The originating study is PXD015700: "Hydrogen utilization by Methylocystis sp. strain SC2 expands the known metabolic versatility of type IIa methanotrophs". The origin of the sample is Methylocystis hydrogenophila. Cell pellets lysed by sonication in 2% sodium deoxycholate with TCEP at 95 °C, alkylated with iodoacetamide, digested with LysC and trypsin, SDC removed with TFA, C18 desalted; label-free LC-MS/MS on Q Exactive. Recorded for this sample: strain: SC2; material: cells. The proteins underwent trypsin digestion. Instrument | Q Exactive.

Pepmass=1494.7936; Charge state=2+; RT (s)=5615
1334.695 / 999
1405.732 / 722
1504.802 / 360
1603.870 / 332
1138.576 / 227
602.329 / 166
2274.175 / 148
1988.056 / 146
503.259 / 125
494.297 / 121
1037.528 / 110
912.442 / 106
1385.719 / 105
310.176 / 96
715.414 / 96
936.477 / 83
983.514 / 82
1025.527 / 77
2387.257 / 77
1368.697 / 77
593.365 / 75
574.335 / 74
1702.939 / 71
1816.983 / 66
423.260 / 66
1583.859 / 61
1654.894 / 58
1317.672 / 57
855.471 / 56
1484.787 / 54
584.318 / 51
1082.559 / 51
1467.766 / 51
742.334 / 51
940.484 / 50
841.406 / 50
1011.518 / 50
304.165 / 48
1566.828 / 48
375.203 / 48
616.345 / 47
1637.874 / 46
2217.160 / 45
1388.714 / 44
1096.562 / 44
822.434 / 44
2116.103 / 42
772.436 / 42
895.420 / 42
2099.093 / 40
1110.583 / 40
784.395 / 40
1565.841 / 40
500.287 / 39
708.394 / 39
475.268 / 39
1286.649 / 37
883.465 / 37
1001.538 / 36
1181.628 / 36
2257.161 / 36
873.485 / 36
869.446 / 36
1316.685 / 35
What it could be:
* GFVAAGVLGTQGNNVVVAPVTTNNDVAIYK, 0.99
PTMs: none
Formula: C133H214N36O42
Share of listed intensity explained: 86%
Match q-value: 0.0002
Protein: SH3 domain-containing protein (F7D13_00035, A0ABX6EDG2)
Measured neutral mass: 2987.573 Da
Residues the ladder does not order: G1-V3, A5-G6, G12-N13, P19-V20, Y29-K30
Interpreted peaks:
m/z 1334.695: y12
m/z 1405.732: y13
m/z 1504.802: y14
m/z 1603.870: y15
m/z 1138.576: y10
m/z 602.329: b7
m/z 2274.175: y22
m/z 1988.056: y19
m/z 503.259: b6
m/z 494.297: y4
m/z 1037.528: y9
m/z 1385.719: b15
m/z 310.176: y2
m/z 715.414: b8
m/z 936.477: y8
m/z 2387.257: y23
m/z 1368.697: b15-17
m/z 593.365: y5
m/z 574.335: a7
m/z 1702.939: y16
m/z 1816.983: y17
m/z 423.260: y3
m/z 1583.859: b17
m/z 1654.894: b18
m/z 1317.672: y12-17
m/z 855.471: b10-18
m/z 1484.787: b16
m/z 584.318: b7-18
m/z 1467.766: b16-17
m/z 304.165: b3
m/z 1566.828: b17-17
m/z 375.203: b4
m/z 1637.874: b18-17
m/z 2217.160: y21
m/z 1388.714: y13-17
m/z 822.434: y7
m/z 2116.103: y20
m/z 772.436: b9
m/z 2099.093: y20-17
m/z 1565.841: b17-18
m/z 708.394: y6
m/z 475.268: a6
m/z 1286.649: b14
m/z 1001.538: b11
m/z 2257.161: y22-17
m/z 873.485: b10
m/z 1316.685: y12-18